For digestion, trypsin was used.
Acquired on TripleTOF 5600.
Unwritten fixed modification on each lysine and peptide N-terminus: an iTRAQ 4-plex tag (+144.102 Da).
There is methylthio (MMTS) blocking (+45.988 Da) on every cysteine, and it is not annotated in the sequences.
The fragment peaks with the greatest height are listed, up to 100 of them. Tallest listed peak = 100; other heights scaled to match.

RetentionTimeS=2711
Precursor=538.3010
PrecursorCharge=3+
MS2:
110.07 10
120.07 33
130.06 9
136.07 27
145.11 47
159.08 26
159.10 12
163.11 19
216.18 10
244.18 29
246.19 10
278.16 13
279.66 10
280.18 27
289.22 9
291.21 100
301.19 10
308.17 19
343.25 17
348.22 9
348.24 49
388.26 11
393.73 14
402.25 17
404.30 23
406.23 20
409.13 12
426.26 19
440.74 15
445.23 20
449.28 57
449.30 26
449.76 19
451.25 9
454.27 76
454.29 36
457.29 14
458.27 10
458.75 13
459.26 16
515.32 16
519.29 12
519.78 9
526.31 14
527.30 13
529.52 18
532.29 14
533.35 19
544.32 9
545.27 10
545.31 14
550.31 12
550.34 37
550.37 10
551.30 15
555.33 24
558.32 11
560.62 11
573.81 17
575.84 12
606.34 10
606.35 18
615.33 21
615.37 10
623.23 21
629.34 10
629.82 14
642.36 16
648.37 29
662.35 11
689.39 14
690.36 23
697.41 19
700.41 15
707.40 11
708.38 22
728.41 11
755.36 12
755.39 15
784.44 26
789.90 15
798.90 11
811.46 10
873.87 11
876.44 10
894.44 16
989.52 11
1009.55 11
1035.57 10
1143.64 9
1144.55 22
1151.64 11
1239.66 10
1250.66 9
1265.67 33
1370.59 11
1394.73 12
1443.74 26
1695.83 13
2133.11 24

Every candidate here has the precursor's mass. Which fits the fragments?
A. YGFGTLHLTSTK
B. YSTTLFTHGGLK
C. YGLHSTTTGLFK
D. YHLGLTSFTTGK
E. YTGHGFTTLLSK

Result: D, YHLGLTSFTTGK. Number of matched b and y ions: 2 for A, 3 for B, 3 for C, 15 for D and 2 for E.

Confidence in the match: 99%
Assignments: 279.66 -> b3++ | 280.18 -> a1 | 291.21 -> y1 | 308.17 -> b1 | 348.24 -> y2 | 406.23 -> b6-H2O++ | 445.23 -> b2 | 449.28 -> y3 | 449.76 -> b7-H2O++ | 458.75 -> b7++ | 519.29 -> y9-H2O++ | 519.78 -> y9-NH3++ | 532.29 -> b8++ | 550.34 -> y4 | 558.32 -> b3 | 573.81 -> b9-H2O++ | 575.84 -> y10-H2O++ | 615.33 -> b4 | 697.41 -> y5 | 728.41 -> b5 | 784.44 -> y6 | 811.46 -> b6-H2O | 1151.64 -> y10-NH3 | 1265.67 -> b10